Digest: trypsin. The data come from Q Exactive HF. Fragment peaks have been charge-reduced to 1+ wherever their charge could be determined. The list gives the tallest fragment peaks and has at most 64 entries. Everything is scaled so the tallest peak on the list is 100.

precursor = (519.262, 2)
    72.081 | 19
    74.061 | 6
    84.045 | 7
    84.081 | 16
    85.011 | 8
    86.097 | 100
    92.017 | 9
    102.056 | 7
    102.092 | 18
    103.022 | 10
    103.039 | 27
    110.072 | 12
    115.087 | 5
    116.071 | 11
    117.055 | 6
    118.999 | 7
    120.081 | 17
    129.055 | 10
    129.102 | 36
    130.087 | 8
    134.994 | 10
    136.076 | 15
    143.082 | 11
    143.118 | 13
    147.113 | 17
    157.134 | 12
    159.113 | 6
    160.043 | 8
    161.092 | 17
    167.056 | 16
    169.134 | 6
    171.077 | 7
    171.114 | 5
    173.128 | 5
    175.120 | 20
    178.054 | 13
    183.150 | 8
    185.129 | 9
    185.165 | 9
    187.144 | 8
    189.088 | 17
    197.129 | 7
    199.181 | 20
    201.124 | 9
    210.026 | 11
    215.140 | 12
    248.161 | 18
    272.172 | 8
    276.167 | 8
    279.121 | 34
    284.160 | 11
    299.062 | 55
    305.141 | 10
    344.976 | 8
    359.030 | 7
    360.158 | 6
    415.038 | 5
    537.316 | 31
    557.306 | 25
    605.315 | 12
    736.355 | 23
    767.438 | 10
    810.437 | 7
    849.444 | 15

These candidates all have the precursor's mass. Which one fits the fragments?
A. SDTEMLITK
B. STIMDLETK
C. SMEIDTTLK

B
Match counts for b and y ions: 2 for A, 6 for B and 1 for C.

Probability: 99%
Peak identities: 147.113 is y1 | 248.161 is y2 | 605.315 is y5 | 736.355 is y6 | 849.444 is y7 | 189.088 is b2 | 129.102 is y1-H2O | 130.087 is y1-NH3 | 171.077 is b2-H2O | 284.160 is b3-H2O | 161.092 is a2 | 360.158 is internal IMD | 74.061 is T immonium | 84.045 is E-H2O immonium | 84.081 is K-NH3 immonium | 86.097 is L/I immonium | 102.056 is E immonium